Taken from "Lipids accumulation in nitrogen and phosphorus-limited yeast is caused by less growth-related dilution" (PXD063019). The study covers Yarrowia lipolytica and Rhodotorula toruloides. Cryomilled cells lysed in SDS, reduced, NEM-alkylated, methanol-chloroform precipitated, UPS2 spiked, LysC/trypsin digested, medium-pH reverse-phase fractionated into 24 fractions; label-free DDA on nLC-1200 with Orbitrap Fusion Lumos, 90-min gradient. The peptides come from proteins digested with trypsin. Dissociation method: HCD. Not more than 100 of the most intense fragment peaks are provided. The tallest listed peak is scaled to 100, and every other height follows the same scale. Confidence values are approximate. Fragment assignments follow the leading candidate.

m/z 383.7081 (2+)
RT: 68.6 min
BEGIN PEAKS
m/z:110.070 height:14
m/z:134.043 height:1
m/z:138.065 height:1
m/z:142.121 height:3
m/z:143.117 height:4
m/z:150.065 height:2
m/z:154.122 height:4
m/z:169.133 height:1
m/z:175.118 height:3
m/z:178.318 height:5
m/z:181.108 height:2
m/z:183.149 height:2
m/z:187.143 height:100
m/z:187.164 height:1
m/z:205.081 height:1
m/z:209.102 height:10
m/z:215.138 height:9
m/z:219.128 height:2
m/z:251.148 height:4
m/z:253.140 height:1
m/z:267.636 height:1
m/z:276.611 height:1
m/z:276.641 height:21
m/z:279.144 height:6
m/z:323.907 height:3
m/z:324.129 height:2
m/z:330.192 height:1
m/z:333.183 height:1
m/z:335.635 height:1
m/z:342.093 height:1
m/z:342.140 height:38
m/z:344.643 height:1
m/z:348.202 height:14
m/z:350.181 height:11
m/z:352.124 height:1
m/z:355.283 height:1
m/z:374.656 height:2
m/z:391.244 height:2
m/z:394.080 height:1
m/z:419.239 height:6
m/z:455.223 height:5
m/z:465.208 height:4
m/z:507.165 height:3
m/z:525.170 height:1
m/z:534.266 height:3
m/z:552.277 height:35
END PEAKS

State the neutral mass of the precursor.
Subtract 1.00728 from the m/z and multiply the result by 2: 765.402 Da.

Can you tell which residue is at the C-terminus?
Residue: aspartate (D).

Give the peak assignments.
Imm-H = 110.070 | y1 = 134.043 | internal-HA-CO = 181.108 | a2 = 187.143 | y2 = 205.081 | internal-HA = 209.102 | b2 = 215.138 | internal-IH = 251.148 | y5-H2O²⁺ = 267.636 | y5²⁺ = 276.641 | y3-H2O = 324.129 | y6²⁺ = 333.183 | y3 = 342.140 | internal-PIH = 348.202 | internal-PIHA = 419.239 | y4 = 455.223 | y5-H2O = 534.266 | y5 = 552.277

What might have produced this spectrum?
{"TLPIHAD": 0.99}

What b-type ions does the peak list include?
b2.

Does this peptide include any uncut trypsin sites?
Missed cleavages: none.